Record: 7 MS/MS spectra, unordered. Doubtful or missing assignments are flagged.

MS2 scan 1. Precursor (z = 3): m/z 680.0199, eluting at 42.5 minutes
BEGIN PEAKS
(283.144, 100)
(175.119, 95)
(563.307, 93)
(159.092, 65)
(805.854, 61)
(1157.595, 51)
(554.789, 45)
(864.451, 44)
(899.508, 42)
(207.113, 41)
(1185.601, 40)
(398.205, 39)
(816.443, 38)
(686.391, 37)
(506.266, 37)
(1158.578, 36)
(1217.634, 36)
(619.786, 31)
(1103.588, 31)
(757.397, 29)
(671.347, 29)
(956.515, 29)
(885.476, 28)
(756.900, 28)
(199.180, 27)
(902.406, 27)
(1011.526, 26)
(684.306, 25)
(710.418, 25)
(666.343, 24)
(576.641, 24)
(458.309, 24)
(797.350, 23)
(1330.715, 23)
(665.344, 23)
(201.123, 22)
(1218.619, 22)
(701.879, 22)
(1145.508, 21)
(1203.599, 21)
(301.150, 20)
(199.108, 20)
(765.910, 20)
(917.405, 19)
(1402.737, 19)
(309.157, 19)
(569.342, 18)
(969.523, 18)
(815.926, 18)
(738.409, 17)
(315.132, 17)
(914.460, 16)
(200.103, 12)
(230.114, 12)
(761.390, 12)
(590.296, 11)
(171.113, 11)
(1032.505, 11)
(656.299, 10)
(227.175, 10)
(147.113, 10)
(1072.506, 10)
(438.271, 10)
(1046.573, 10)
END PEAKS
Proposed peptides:
#1 YFPTQALNFAFK(cam)DKYK: low
#2 YFPTQALNFAFKD(cam)KYK: very low
#3 YFPTQALNFAFKDK(cam)YK: very low
Too few site-determining ions to place the modification firmly.
Ions assigned (first sequence):
BEGIN PEAKS
(283.144, 100) <a2>
(175.119, 95) <unassigned>
(563.307, 93) <unassigned>
(159.092, 65) <unassigned>
(805.854, 61) <unassigned>
(1157.595, 51) <unassigned>
(554.789, 45) <unassigned>
(864.451, 44) <y14(2+)>
(899.508, 42) <unassigned>
(207.113, 41) <unassigned>
(1185.601, 40) <unassigned>
(398.205, 39) <internal PTQA>
(816.443, 38) <unassigned>
(686.391, 37) <unassigned>
(506.266, 37) <unassigned>
(1158.578, 36) <unassigned>
(1217.634, 36) <y9>
(619.786, 31) <unassigned>
(1103.588, 31) <y8>
(757.397, 29) <y12-NH3(2+) iso1>
(671.347, 29) <unassigned>
(956.515, 29) <y7>
(885.476, 28) <y6>
(756.900, 28) <y12-NH3(2+)>
(199.180, 27) <unassigned>
(902.406, 27) <unassigned>
(1011.526, 26) <unassigned>
(684.306, 25) <unassigned>
(710.418, 25) <unassigned>
(666.343, 24) <unassigned>
(576.641, 24) <y14(3+)>
(458.309, 24) <unassigned>
(797.350, 23) <unassigned>
(1330.715, 23) <y10>
(665.344, 23) <unassigned>
(201.123, 22) <unassigned>
(1218.619, 22) <unassigned>
(701.879, 22) <unassigned>
(1145.508, 21) <unassigned>
(1203.599, 21) <unassigned>
(301.150, 20) <internal TQA>
(199.108, 20) <unassigned>
(765.910, 20) <unassigned>
(917.405, 19) <unassigned>
(1402.737, 19) <unassigned>
(309.157, 19) <unassigned>
(569.342, 18) <unassigned>
(969.523, 18) <unassigned>
(815.926, 18) <y13(2+)>
(738.409, 17) <y5>
(315.132, 17) <unassigned>
(914.460, 16) <unassigned>
(200.103, 12) <unassigned>
(230.114, 12) <unassigned>
(761.390, 12) <unassigned>
(590.296, 11) <unassigned>
(171.113, 11) <unassigned>
(1032.505, 11) <unassigned>
(656.299, 10) <unassigned>
(227.175, 10) <unassigned>
(147.113, 10) <y1>
(1072.506, 10) <unassigned>
(438.271, 10) <y3>
(1046.573, 10) <unassigned>
END PEAKS

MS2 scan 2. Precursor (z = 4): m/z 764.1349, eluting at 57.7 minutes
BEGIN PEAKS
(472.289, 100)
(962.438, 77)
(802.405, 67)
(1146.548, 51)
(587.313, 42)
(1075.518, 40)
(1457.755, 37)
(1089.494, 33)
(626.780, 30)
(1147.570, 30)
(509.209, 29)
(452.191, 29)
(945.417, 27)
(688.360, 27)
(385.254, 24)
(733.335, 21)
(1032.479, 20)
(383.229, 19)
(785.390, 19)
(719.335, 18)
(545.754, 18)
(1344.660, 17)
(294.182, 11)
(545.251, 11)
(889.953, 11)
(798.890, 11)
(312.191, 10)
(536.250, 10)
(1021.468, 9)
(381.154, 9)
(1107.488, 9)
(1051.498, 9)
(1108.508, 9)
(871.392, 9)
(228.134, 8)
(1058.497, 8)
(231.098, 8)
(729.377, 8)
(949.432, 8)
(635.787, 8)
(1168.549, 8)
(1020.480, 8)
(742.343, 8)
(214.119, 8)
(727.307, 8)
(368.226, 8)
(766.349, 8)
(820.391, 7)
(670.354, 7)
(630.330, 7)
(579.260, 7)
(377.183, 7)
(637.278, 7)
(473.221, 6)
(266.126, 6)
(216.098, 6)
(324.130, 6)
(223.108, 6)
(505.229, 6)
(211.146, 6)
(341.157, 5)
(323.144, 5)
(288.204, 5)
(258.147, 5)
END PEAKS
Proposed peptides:
#1 ADH(cam)QPLTEASYVNLPTIALC(cam)NTDSPLR: very low
#2 (cam)-ADHQPLTEASYVNLPTIALC(cam)NTDSPLR: very low
#3 AD(cam)HQPLTEASYVNLPTIALC(cam)NTDSPLR: very low
Too few site-determining ions to place the modification firmly.
Ions assigned (first sequence):
BEGIN PEAKS
(472.289, 100) <y4>
(962.438, 77) <y8>
(802.405, 67) <y7>
(1146.548, 51) <y10>
(587.313, 42) <y5>
(1075.518, 40) <y9>
(1457.755, 37) <y13>
(1089.494, 33) <b10-H2O>
(626.780, 30) <b11-H2O(2+)>
(1147.570, 30) <unassigned>
(509.209, 29) <b4>
(452.191, 29) <unassigned>
(945.417, 27) <y8-NH3>
(688.360, 27) <y6>
(385.254, 24) <y3>
(733.335, 21) <b13-H2O(2+)>
(1032.479, 20) <unassigned>
(383.229, 19) <internal PTIA>
(785.390, 19) <y7-NH3>
(719.335, 18) <b6>
(545.754, 18) <b10-NH3(2+)>
(1344.660, 17) <unassigned>
(294.182, 11) <internal PLT-H2O>
(545.251, 11) <b10-H2O(2+)>
(889.953, 11) <unassigned>
(798.890, 11) <b14(2+)>
(312.191, 10) <internal PLT>
(536.250, 10) <unassigned>
(1021.468, 9) <unassigned>
(381.154, 9) <b3>
(1107.488, 9) <b10>
(1051.498, 9) <unassigned>
(1108.508, 9) <unassigned>
(871.392, 9) <unassigned>
(228.134, 8) <y4-NH3(2+)>
(1058.497, 8) <y9-NH3>
(231.098, 8) <internal TE>
(729.377, 8) <y13(2+)>
(949.432, 8) <b8>
(635.787, 8) <b11(2+)>
(1168.549, 8) <unassigned>
(1020.480, 8) <b9>
(742.343, 8) <b13(2+)>
(214.119, 8) <internal VN>
(727.307, 8) <unassigned>
(368.226, 8) <y3-NH3>
(766.349, 8) <unassigned>
(820.391, 7) <b7>
(670.354, 7) <y6-H2O>
(630.330, 7) <y11(2+)>
(579.260, 7) <unassigned>
(377.183, 7) <internal YVN>
(637.278, 7) <unassigned>
(473.221, 6) <unassigned>
(266.126, 6) <unassigned>
(216.098, 6) <internal NT>
(324.130, 6) <unassigned>
(223.108, 6) <unassigned>
(505.229, 6) <unassigned>
(211.146, 6) <internal PL>
(341.157, 5) <unassigned>
(323.144, 5) <internal H(cam)Q>
(288.204, 5) <y2>
(258.147, 5) <unassigned>
END PEAKS

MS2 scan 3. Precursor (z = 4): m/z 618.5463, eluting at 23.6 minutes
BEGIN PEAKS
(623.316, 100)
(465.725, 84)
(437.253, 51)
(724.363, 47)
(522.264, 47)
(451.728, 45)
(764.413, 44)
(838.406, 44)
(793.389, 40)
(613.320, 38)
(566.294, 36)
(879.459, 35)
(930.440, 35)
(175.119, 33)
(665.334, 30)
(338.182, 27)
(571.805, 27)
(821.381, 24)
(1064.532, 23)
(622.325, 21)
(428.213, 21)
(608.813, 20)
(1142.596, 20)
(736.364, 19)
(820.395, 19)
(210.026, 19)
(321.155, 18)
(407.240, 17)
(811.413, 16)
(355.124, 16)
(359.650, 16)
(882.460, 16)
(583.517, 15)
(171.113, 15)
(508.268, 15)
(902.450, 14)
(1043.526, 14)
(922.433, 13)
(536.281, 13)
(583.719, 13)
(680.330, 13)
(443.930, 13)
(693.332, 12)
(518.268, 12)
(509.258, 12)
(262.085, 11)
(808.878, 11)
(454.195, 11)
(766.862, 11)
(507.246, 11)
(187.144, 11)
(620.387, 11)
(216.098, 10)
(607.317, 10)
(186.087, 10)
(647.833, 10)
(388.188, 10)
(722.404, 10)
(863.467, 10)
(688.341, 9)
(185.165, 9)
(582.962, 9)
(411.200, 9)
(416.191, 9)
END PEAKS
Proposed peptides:
#1 (cam)-VLHEAEGHIVTC(cam)ETNTGEVYR: low
#2 VLH(cam)EAEGHIVTC(cam)ETNTGEVYR: very low
Too few site-determining ions to place the modification firmly.
Ions assigned (first sequence):
BEGIN PEAKS
(623.316, 100) <y5>
(465.725, 84) <b8(2+)>
(437.253, 51) <y3>
(724.363, 47) <y6>
(522.264, 47) <b9(2+)>
(451.728, 45) <unassigned>
(764.413, 44) <unassigned>
(838.406, 44) <y7>
(793.389, 40) <b7>
(613.320, 38) <b11-H2O(2+)>
(566.294, 36) <y4>
(879.459, 35) <unassigned>
(930.440, 35) <b8>
(175.119, 33) <y1>
(665.334, 30) <unassigned>
(338.182, 27) <y2>
(571.805, 27) <b10(2+)>
(821.381, 24) <y7-NH3>
(1064.532, 23) <unassigned>
(622.325, 21) <b11(2+)>
(428.213, 21) <unassigned>
(608.813, 20) <unassigned>
(1142.596, 20) <b10>
(736.364, 19) <b6>
(820.395, 19) <y7-H2O>
(210.026, 19) <unassigned>
(321.155, 18) <y2-NH3>
(407.240, 17) <b3>
(811.413, 16) <unassigned>
(355.124, 16) <unassigned>
(359.650, 16) <unassigned>
(882.460, 16) <unassigned>
(583.517, 15) <unassigned>
(171.113, 15) <unassigned>
(508.268, 15) <unassigned>
(902.450, 14) <a8>
(1043.526, 14) <b9>
(922.433, 13) <y8-NH3>
(536.281, 13) <b4>
(583.719, 13) <unassigned>
(680.330, 13) <unassigned>
(443.930, 13) <unassigned>
(693.332, 12) <b12-H2O(2+)>
(518.268, 12) <b4-H2O>
(509.258, 12) <unassigned>
(262.085, 11) <internal TC(cam)>
(808.878, 11) <unassigned>
(454.195, 11) <unassigned>
(766.862, 11) <b13(2+)>
(507.246, 11) <unassigned>
(187.144, 11) <unassigned>
(620.387, 11) <unassigned>
(216.098, 10) <internal TN>
(607.317, 10) <b5>
(186.087, 10) <unassigned>
(647.833, 10) <unassigned>
(388.188, 10) <b7-H2O(2+)>
(722.404, 10) <unassigned>
(863.467, 10) <unassigned>
(688.341, 9) <unassigned>
(185.165, 9) <unassigned>
(582.962, 9) <unassigned>
(411.200, 9) <unassigned>
(416.191, 9) <unassigned>
END PEAKS

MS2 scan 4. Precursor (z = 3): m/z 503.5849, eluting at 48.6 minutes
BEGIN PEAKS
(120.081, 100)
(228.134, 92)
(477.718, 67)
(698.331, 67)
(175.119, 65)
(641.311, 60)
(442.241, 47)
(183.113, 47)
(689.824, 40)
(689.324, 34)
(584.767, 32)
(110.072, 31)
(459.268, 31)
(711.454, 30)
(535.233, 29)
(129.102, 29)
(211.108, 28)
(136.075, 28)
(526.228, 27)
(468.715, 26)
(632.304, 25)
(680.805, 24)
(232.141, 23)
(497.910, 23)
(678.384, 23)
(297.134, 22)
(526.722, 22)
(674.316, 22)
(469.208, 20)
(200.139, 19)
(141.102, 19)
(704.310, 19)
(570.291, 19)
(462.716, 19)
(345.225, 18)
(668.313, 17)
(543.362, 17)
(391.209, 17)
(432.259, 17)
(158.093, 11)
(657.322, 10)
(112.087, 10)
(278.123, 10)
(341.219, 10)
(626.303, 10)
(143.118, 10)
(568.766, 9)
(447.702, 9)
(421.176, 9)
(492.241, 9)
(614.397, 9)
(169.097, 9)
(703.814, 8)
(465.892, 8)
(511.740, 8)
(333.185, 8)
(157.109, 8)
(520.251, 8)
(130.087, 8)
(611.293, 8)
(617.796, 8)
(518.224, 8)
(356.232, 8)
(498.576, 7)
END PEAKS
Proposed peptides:
#1 LNLVDLAGSENIGR with a calcium ion in place of two protons (+37.947 Da); the site is not settled: fairly high
Protein: Kinesin-like protein KIF11 (KIF11, P52732)
Organism: Homo sapiens
Ions assigned:
BEGIN PEAKS
(120.081, 100) <unassigned>
(228.134, 92) <b2>
(477.718, 67) <y9(2+)>
(698.331, 67) <y13(2+)>
(175.119, 65) <y1>
(641.311, 60) <y12(2+)>
(442.241, 47) <y4-NH3>
(183.113, 47) <unassigned>
(689.824, 40) <y13-NH3(2+)>
(689.324, 34) <y13-H2O(2+)>
(584.767, 32) <y11(2+)>
(110.072, 31) <unassigned>
(459.268, 31) <y4>
(711.454, 30) <unassigned>
(535.233, 29) <y10(2+)>
(129.102, 29) <unassigned>
(211.108, 28) <b2-NH3>
(136.075, 28) <unassigned>
(526.228, 27) <y10-H2O(2+)>
(468.715, 26) <y9-H2O(2+)>
(632.304, 25) <y12-H2O(2+)>
(680.805, 24) <unassigned>
(232.141, 23) <y2>
(497.910, 23) <prec-NH3(3+)>
(678.384, 23) <unassigned>
(297.134, 22) <unassigned>
(526.722, 22) <y10-NH3(2+)>
(674.316, 22) <unassigned>
(469.208, 20) <y9-NH3(2+)>
(200.139, 19) <a2>
(141.102, 19) <unassigned>
(704.310, 19) <unassigned>
(570.291, 19) <unassigned>
(462.716, 19) <unassigned>
(345.225, 18) <y3>
(668.313, 17) <unassigned>
(543.362, 17) <unassigned>
(391.209, 17) <unassigned>
(432.259, 17) <unassigned>
(158.093, 11) <y1-NH3>
(657.322, 10) <unassigned>
(112.087, 10) <immonium R-NH3>
(278.123, 10) <unassigned>
(341.219, 10) <b3>
(626.303, 10) <unassigned>
(143.118, 10) <unassigned>
(568.766, 9) <unassigned>
(447.702, 9) <unassigned>
(421.176, 9) <y8(2+)>
(492.241, 9) <unassigned>
(614.397, 9) <unassigned>
(169.097, 9) <unassigned>
(703.814, 8) <unassigned>
(465.892, 8) <y13(3+)>
(511.740, 8) <unassigned>
(333.185, 8) <unassigned>
(157.109, 8) <y1-H2O>
(520.251, 8) <unassigned>
(130.087, 8) <unassigned>
(611.293, 8) <unassigned>
(617.796, 8) <unassigned>
(518.224, 8) <unassigned>
(356.232, 8) <unassigned>
(498.576, 7) <unassigned>
END PEAKS

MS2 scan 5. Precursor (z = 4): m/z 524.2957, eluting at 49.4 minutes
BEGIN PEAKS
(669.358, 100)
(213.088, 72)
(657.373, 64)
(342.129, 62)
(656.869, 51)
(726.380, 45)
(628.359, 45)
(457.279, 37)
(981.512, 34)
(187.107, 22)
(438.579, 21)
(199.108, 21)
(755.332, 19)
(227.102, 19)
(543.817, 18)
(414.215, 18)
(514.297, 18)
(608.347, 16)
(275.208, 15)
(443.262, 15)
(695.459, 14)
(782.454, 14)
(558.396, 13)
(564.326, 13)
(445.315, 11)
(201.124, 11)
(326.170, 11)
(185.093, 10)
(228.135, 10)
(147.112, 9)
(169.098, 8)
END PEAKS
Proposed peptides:
#1 SKGLAPDLPEDLYHLIK(cam)K: low
#2 SKGLAPDLPEDLYH(cam)LIKK: very low
Too few site-determining ions to place the modification firmly.
Ions assigned (first sequence):
BEGIN PEAKS
(669.358, 100) <b7>
(213.088, 72) <unassigned>
(657.373, 64) <y10(2+) iso1>
(342.129, 62) <internal PED>
(656.869, 51) <y10(2+)>
(726.380, 45) <unassigned>
(628.359, 45) <unassigned>
(457.279, 37) <b5>
(981.512, 34) <unassigned>
(187.107, 22) <unassigned>
(438.579, 21) <unassigned>
(199.108, 21) <b2-NH3>
(755.332, 19) <unassigned>
(227.102, 19) <unassigned>
(543.817, 18) <y8(2+)>
(414.215, 18) <internal LYH>
(514.297, 18) <unassigned>
(608.347, 16) <y9(2+)>
(275.208, 15) <unassigned>
(443.262, 15) <unassigned>
(695.459, 14) <y5>
(782.454, 14) <b8>
(558.396, 13) <y4>
(564.326, 13) <unassigned>
(445.315, 11) <y3>
(201.124, 11) <unassigned>
(326.170, 11) <internal PDL>
(185.093, 10) <unassigned>
(228.135, 10) <unassigned>
(147.112, 9) <y1>
(169.098, 8) <unassigned>
END PEAKS

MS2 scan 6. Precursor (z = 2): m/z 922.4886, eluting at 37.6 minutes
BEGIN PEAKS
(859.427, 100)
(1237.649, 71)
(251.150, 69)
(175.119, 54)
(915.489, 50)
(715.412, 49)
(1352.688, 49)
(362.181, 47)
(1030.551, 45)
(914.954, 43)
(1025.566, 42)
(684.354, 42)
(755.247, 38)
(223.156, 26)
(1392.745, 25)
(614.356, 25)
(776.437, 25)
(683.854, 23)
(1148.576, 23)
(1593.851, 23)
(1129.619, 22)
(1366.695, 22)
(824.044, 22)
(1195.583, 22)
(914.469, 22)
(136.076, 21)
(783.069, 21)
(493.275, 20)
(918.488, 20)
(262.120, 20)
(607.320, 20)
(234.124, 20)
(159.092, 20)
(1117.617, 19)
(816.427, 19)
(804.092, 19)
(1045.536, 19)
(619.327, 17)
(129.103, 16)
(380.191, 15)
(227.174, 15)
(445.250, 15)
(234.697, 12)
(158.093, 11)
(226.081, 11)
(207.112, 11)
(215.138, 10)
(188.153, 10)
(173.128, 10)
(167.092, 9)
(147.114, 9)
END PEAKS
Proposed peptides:
#1 HLEINPDH(cam)SIIETLR: very low
Ions assigned:
BEGIN PEAKS
(859.427, 100) <unassigned>
(1237.649, 71) <y10>
(251.150, 69) <b2>
(175.119, 54) <y1>
(915.489, 50) <unassigned>
(715.412, 49) <unassigned>
(1352.688, 49) <unassigned>
(362.181, 47) <b3-H2O>
(1030.551, 45) <unassigned>
(914.954, 43) <unassigned>
(1025.566, 42) <y8>
(684.354, 42) <unassigned>
(755.247, 38) <unassigned>
(223.156, 26) <a2>
(1392.745, 25) <unassigned>
(614.356, 25) <y5-NH3>
(776.437, 25) <unassigned>
(683.854, 23) <unassigned>
(1148.576, 23) <unassigned>
(1593.851, 23) <unassigned>
(1129.619, 22) <unassigned>
(1366.695, 22) <unassigned>
(824.044, 22) <unassigned>
(1195.583, 22) <b10-H2O>
(914.469, 22) <unassigned>
(136.076, 21) <unassigned>
(783.069, 21) <unassigned>
(493.275, 20) <b4>
(918.488, 20) <unassigned>
(262.120, 20) <unassigned>
(607.320, 20) <b5>
(234.124, 20) <unassigned>
(159.092, 20) <unassigned>
(1117.617, 19) <unassigned>
(816.427, 19) <unassigned>
(804.092, 19) <unassigned>
(1045.536, 19) <unassigned>
(619.327, 17) <y10(2+)>
(129.103, 16) <unassigned>
(380.191, 15) <b3>
(227.174, 15) <unassigned>
(445.250, 15) <unassigned>
(234.697, 12) <unassigned>
(158.093, 11) <y1-NH3>
(226.081, 11) <unassigned>
(207.112, 11) <unassigned>
(215.138, 10) <unassigned>
(188.153, 10) <unassigned>
(173.128, 10) <unassigned>
(167.092, 9) <unassigned>
(147.114, 9) <unassigned>
END PEAKS

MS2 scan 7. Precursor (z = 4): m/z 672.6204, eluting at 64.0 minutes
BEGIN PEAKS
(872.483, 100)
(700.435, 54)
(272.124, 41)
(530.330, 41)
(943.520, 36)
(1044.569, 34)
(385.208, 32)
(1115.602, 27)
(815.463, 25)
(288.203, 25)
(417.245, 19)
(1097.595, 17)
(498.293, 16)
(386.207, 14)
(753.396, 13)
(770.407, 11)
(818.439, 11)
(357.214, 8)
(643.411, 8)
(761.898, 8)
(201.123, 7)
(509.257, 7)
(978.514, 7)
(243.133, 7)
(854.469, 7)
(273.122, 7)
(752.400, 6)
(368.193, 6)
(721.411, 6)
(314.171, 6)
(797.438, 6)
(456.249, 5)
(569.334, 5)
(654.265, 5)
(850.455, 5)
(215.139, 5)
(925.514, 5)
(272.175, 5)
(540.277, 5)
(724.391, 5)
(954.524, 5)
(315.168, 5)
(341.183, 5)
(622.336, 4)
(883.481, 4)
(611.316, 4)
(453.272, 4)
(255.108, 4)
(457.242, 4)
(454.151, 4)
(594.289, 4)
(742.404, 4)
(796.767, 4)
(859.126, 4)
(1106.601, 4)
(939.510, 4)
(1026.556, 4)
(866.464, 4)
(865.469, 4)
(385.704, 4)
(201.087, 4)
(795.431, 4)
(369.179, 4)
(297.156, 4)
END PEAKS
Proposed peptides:
#1 (cam)-IWDLEGKIIVDELKQEVISTSSK: very low
Ions assigned:
BEGIN PEAKS
(872.483, 100) <unassigned>
(700.435, 54) <unassigned>
(272.124, 41) <unassigned>
(530.330, 41) <unassigned>
(943.520, 36) <unassigned>
(1044.569, 34) <unassigned>
(385.208, 32) <unassigned>
(1115.602, 27) <unassigned>
(815.463, 25) <unassigned>
(288.203, 25) <unassigned>
(417.245, 19) <unassigned>
(1097.595, 17) <unassigned>
(498.293, 16) <unassigned>
(386.207, 14) <unassigned>
(753.396, 13) <unassigned>
(770.407, 11) <unassigned>
(818.439, 11) <unassigned>
(357.214, 8) <unassigned>
(643.411, 8) <unassigned>
(761.898, 8) <unassigned>
(201.123, 7) <unassigned>
(509.257, 7) <y5>
(978.514, 7) <y9>
(243.133, 7) <unassigned>
(854.469, 7) <unassigned>
(273.122, 7) <unassigned>
(752.400, 6) <unassigned>
(368.193, 6) <unassigned>
(721.411, 6) <y7>
(314.171, 6) <unassigned>
(797.438, 6) <unassigned>
(456.249, 5) <unassigned>
(569.334, 5) <unassigned>
(654.265, 5) <unassigned>
(850.455, 5) <y8>
(215.139, 5) <unassigned>
(925.514, 5) <unassigned>
(272.175, 5) <unassigned>
(540.277, 5) <unassigned>
(724.391, 5) <unassigned>
(954.524, 5) <unassigned>
(315.168, 5) <unassigned>
(341.183, 5) <unassigned>
(622.336, 4) <y6>
(883.481, 4) <unassigned>
(611.316, 4) <unassigned>
(453.272, 4) <unassigned>
(255.108, 4) <unassigned>
(457.242, 4) <unassigned>
(454.151, 4) <unassigned>
(594.289, 4) <unassigned>
(742.404, 4) <unassigned>
(796.767, 4) <unassigned>
(859.126, 4) <unassigned>
(1106.601, 4) <y10>
(939.510, 4) <unassigned>
(1026.556, 4) <unassigned>
(866.464, 4) <unassigned>
(865.469, 4) <unassigned>
(385.704, 4) <unassigned>
(201.087, 4) <unassigned>
(795.431, 4) <unassigned>
(369.179, 4) <unassigned>
(297.156, 4) <unassigned>
END PEAKS

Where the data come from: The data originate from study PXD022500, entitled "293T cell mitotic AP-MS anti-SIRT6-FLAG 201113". Sample origin: Homo sapiens. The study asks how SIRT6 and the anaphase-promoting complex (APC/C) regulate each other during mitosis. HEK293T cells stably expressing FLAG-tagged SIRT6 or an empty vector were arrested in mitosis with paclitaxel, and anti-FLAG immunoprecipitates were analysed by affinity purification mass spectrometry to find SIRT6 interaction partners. Recorded for this sample: strain: HEK293T; material: cells; treatment: paclitaxel (mitotic arrest); time: mitosis; medium: DMEM with 10% fetal bovine serum; extract: anti-FLAG immunoprecipitation, in-gel digest. Protease: trypsin. Mass spectrometer Q Exactive HF, fragmentation HCD.